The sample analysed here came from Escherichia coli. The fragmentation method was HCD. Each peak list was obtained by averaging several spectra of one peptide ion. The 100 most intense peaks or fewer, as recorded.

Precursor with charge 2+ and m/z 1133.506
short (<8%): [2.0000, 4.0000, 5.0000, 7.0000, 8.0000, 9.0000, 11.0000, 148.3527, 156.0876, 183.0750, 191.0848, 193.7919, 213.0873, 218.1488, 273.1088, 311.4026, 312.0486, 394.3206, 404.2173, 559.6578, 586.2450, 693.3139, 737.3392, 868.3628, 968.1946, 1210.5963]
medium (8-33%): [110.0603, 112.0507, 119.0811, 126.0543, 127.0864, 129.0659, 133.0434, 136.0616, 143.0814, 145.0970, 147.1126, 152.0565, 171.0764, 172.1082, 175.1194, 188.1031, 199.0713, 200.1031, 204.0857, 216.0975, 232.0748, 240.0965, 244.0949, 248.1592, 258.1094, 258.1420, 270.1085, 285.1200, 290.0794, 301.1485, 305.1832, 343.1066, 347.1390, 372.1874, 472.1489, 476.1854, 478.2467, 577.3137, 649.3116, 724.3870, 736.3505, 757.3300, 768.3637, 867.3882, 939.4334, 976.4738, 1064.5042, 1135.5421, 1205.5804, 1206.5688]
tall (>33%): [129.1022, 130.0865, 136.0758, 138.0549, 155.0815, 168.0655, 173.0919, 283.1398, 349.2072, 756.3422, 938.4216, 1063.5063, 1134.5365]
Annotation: 129.1022 (y1-H2O), 130.0865 (y1-NH3), 133.0434 (C(cam) immonium), 145.0970 (a2), 147.1126 (y1), 155.0815 (b2-H2O), 156.0876 (b2-H2O 13C), 173.0919 (b2), 248.1592 (y2), 283.1398 (b3-H2O), 301.1485 (b3), 349.2072 (y3), 372.1874 (b4), 478.2467 (y4), 577.3137 (y5), 724.3870 (y6), 976.4738 (y8), 1063.5063 (y9), 1064.5042 (y9 13C), 1205.5804 (y11), 1206.5688 (y11 13C)
Proposed peptide: ATQAC[+57.0215]EASNQAASDHFVETTK
Probability: 99%
Lower-ranked matches: none
PTMs: carbamidomethylation on C5
Chemical formula: C92H144N28O37S
Theoretical neutral mass: 2264.9968 Da
Explained intensity: 36%
Bonds covered: 12 of 20